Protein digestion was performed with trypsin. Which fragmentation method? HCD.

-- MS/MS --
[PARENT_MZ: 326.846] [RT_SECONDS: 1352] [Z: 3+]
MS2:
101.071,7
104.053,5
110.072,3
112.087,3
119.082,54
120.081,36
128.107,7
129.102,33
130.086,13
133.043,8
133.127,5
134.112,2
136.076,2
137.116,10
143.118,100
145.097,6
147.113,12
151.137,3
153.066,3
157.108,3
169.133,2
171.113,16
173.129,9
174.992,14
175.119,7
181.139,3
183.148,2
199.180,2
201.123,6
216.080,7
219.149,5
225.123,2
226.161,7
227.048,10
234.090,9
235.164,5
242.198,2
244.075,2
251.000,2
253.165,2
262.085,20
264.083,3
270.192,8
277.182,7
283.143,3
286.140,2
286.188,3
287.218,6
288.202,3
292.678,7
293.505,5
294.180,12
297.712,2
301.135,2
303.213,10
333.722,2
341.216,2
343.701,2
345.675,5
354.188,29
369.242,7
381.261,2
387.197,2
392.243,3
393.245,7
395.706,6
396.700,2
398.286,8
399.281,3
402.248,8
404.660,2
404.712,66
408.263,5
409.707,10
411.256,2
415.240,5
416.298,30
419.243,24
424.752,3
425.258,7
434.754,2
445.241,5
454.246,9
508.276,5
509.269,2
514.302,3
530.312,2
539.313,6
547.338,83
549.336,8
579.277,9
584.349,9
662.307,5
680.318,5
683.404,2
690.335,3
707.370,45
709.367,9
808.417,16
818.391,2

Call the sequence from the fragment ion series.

Precursor record: m/z 326.846 | charge 3+ | neutral mass 977.516 Da.

y series, reading in from the C-terminus, initial value water plus a proton (19.018):
y1 147.113: +128.095 = K
y2 303.213: +156.100 = R
y3 416.298: +113.085 = L/I
y4 547.338: +131.040 = M
y5 707.370: +160.032 = C(+57.02)
y6 808.417: +101.047 = T
What is left from the last y ion to MH+: 170.11 = a gap that fits A + V, or G + L/I (order open)

Together the steps give (170.11 Da)TC(cam)MLRK, with each open stretch written as its mass. Each L may be isoleucine.

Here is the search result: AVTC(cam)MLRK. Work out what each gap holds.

AV weighs 170.106, for the gap of 170.11.
The peptide's calculated mass is 977.515 Da.

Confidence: 99%
Peak annotations: [(104.053, "M immonium"), (112.087, "R-NH3 immonium"), (129.102, "y1-H2O"), (130.086, "y1-NH3"), (133.043, "C(cam) immonium"), (143.118, "a2"), (147.113, "y1"), (171.113, "b2"), (173.129, "int VT-CO"), (201.123, "int VT"), (234.090, "int TC(cam)-CO"), (242.198, "int LR-CO"), (244.075, "int TC(cam)-H2O"), (262.085, "int TC(cam)"), (270.192, "int LR"), (286.188, "y2-NH3"), (303.213, "y2"), (345.675, "y5-NH3++"), (354.188, "y5++"), (395.706, "y6-H2O++"), (398.286, "y3-H2O"), (404.712, "y6++"), (416.298, "y3"), (445.241, "y7-H2O++"), (454.246, "y7++"), (530.312, "y4-NH3"), (547.338, "y4"), (707.370, "y5"), (808.417, "y6")]